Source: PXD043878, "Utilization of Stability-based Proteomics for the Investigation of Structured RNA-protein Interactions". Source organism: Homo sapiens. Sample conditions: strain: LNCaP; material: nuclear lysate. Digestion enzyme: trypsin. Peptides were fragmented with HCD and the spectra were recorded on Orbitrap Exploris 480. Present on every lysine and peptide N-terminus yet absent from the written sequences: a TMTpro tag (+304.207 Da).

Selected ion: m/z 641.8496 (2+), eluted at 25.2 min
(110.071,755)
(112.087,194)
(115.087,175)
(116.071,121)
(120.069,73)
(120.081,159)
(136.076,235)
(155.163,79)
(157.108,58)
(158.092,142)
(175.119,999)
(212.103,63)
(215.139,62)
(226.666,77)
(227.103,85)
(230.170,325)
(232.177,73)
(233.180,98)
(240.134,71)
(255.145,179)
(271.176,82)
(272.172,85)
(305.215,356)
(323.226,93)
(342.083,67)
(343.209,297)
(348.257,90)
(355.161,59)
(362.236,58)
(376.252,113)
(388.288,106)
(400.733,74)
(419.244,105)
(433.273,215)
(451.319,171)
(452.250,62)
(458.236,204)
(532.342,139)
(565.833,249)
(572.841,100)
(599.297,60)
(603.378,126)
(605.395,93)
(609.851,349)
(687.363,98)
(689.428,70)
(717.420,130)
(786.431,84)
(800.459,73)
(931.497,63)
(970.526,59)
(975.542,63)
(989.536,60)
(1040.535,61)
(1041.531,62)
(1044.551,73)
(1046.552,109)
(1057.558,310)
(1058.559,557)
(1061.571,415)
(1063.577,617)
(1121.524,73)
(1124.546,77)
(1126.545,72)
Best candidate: QVANM[Oxidation]MIR 95%
PTMs: oxidation on M5 | Chemical formula: C47[13C]7H96N14[15N]2O15S2 | Precursor mass error: -0.9 ppm | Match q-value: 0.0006 | Source protein: Vacuolar protein sorting-associated protein 33A (VPS33A, Q96AX1) | Residues: 201-208 | Order not shown by the fragments: M6-I7
Fragment ions:
m/z 112.087: immonium R-NH3
m/z 157.108: y1-H2O
m/z 158.092: y1-NH3
m/z 175.119: y1
m/z 271.176: y2-NH3
m/z 305.215: tag ion
m/z 419.244: y3
m/z 433.273: b1
m/z 532.342: b2
m/z 603.378: b3
m/z 609.851: prec-CH4SO^2
m/z 687.363: y6-CH4SO
m/z 689.428: a4
m/z 717.420: b4
m/z 786.431: y7-CH4SO
m/z 800.459: b5-CH4SO
m/z 931.497: b6-CH4SO